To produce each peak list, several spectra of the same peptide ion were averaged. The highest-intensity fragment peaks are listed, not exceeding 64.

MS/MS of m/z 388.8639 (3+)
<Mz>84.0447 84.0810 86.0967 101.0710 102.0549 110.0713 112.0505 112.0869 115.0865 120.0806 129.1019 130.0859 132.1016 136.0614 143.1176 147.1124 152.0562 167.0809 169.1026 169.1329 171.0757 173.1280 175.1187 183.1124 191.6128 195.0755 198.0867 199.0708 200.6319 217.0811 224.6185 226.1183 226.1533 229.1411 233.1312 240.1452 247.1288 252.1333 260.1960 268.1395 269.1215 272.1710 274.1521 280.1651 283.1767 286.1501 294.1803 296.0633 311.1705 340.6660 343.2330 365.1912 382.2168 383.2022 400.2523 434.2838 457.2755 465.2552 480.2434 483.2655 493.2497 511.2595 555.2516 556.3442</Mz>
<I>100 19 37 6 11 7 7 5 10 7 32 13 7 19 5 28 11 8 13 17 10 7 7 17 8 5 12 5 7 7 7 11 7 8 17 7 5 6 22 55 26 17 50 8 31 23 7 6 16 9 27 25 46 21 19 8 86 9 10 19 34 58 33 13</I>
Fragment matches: y1 +K (147.1124) | y2 +I (260.1960) | y5 +GGT[+79.9663] (555.2516) | b2 +ER (286.1501) | b3 +P (383.2022) | b4 +Q (511.2595) | y1-H2O (129.1019) | y1-NH3 (130.0859) | y3-H3PO4 (343.2330) | y4-H3PO4 (400.2523) | y4-H3PO4^2+ (200.6319) | y5-H3PO4 (457.2755) | y5-H3PO4^2+ (229.1411) | y6-H3PO4 (556.3442) | b2-H2O (268.1395) | b2-NH3 (269.1215) | b3-H2O (365.1912) | b4-H2O (493.2497) | b4-H2O^2+ (247.1288) | a1 (102.0549) | a4 (483.2655) | internal PQ (226.1183) | internal GGT[+79.9663] (296.0633) | internal RPQ (382.2168) | E-H2O immonium (84.0447) | K-NH3 immonium (84.0810) | L/I immonium (86.0967) | Q immonium (101.0710) | R-NH3 immonium (112.0869)
Best candidate: ERPQVGGT[+79.9663]IK
ID confidence: 99%
Elemental formula: C46H82N15O18P; Explained intensity: 67%; Bonds covered: 6 of 9; Protein match: Cytochrome b-245 light chain (Cyba, Q61462); Order not fixed by the main ion series: E1-R2, G6-T8

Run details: The sample derives from Mus musculus. Note that fragmentation was by HCD.